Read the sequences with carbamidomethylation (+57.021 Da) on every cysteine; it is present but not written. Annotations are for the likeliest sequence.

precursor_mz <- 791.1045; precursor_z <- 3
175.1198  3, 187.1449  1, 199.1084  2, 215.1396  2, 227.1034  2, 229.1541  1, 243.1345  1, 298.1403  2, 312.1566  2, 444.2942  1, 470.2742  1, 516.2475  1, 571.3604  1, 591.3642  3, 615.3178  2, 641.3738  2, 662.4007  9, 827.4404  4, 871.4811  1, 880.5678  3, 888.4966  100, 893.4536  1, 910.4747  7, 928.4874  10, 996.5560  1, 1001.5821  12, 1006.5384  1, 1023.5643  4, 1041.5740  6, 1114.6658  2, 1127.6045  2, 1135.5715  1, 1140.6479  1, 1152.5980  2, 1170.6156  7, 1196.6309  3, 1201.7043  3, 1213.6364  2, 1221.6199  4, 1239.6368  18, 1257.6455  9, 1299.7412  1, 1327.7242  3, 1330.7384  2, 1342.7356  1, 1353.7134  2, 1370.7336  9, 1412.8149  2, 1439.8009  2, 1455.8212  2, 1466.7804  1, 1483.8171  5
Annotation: {"y1+": 175.1198, "internal TL-CO": 187.1449, "internal PE-CO": 199.1084, "internal TL": 215.1396, "internal PE": 227.1034, "internal LE": 243.1345, "internal PEA": 298.1403, "y4+": 444.2942, "b4+": 470.2742, "internal PEAFA": 516.2475, "y5+": 591.3642, "internal PEAFAV": 615.3178, "b5+": 641.3738, "y6+": 662.4007, "b7+": 827.4404, "y8+": 888.4966, "b8-H2O+": 910.4747, "b8+": 928.4874, "y9+": 1001.5821, "b9-H2O+": 1023.5643, "b9+": 1041.5740, "y10+": 1114.6658, "b10-H2O+": 1152.5980, "b10+": 1170.6156, "y11+": 1201.7043, "b11-H2O+": 1239.6368, "b11+": 1257.6455, "y12+": 1330.7384, "a12+": 1342.7356, "b12-NH3+": 1353.7134, "b12+": 1370.7336, "a13+": 1455.8212, "b13-NH3+": 1466.7804, "b13+": 1483.8171}
Call: ARLEK[+43.0058]GETLESLIPEAFAVVR, strong, 90%
Modified residues: carbamylation on K5 | Chemical formula: C105H175N29O33 | Theoretical neutral mass: 2370.2907 Da | Precursor error: +0.4 ppm | Bond coverage: 13 of 20 | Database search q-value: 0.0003 | Observed mass: 2370.292 Da | Residues whose order the peaks leave open: A1-E4, G6-E7, P14-E15, A18-V20

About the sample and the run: organism=Enterobacter cloacae. Experimental condition: strain: ATCC 23355; material: cell lysate; extract: streptavidin enrichment of click-labelled proteins. Proteins were cut into peptides with trypsin. Instrument = Q Exactive Plus. Multiply charged fragments may be listed at their singly charged m/z, since the data were charge-deconvoluted.